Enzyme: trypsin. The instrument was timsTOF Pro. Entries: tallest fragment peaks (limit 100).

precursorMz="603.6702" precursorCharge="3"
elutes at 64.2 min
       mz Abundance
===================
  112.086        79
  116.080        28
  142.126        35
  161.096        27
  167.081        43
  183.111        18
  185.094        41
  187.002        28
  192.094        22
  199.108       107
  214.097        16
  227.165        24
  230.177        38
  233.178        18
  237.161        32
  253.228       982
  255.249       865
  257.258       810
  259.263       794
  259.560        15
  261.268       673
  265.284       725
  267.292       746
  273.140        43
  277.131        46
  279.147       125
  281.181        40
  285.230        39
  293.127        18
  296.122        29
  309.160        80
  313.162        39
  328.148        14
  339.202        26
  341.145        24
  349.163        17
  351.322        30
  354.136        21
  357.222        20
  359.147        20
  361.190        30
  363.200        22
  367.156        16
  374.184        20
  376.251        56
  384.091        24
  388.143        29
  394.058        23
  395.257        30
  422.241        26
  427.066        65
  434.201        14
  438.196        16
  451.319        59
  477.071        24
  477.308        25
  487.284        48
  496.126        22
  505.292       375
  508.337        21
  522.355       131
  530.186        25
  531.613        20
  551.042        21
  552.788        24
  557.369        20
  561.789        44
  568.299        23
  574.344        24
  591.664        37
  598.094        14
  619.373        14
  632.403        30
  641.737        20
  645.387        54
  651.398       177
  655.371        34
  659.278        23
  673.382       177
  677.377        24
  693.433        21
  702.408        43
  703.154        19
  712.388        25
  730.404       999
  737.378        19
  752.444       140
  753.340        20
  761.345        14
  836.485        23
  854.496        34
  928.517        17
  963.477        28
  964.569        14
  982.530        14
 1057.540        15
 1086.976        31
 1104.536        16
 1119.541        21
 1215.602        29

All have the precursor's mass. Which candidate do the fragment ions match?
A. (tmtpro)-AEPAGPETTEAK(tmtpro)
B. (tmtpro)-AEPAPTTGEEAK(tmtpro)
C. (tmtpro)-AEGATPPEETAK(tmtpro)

Best fit: A

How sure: confident, 99%
Peak assignments:
PET internal 328.15
b1+ 376.25
y1+ 451.32
b2-H2O+ 487.28
b2+ 505.29
y2+ 522.36
a3+ 574.34
a4+ 645.39
y3+ 651.40
b4-H2O+ 655.37
b4+ 673.38
a5+ 702.41
b5-H2O+ 712.39
b5+ 730.40
y4+ 752.44
y6+ 982.53
b8+ 1057.54